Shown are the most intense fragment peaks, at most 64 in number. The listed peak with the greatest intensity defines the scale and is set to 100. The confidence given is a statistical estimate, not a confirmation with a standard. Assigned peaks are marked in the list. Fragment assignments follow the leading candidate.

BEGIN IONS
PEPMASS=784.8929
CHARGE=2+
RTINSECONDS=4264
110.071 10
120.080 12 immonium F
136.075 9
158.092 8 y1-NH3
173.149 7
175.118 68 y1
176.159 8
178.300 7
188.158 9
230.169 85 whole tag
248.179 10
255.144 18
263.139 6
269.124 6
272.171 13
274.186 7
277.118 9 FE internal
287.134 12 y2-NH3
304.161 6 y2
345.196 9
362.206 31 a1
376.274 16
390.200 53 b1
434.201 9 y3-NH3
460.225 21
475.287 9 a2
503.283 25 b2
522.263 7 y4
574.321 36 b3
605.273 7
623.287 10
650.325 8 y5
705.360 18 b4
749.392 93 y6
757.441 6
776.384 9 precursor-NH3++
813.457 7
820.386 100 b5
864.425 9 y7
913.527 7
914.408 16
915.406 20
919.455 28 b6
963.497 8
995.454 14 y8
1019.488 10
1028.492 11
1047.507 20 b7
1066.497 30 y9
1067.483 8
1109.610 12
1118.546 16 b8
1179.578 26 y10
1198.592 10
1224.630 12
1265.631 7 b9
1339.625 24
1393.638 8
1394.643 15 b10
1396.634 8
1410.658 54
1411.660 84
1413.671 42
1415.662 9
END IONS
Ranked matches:
  [+229.1629]-C[+57.0215]LAMDVQAFER (confidence 99%)
Modified residues: a TMT 6/10/11-plex tag on the N-terminus and carbamidomethylation on C1; Precursor error: +1.4 ppm; Bonds covered: 10 of 10; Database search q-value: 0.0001; Order taken from the database: none

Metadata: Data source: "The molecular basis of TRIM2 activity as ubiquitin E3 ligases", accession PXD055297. The study covers Homo sapiens and Mus musculus. Sample conditions: method: TMT isobaric labelling, high pH reversed-phase fractionation, nanoLC-MS/MS DDA; fraction: fraction 11. Proteins were digested with trypsin. Fragment ions were generated by HCD.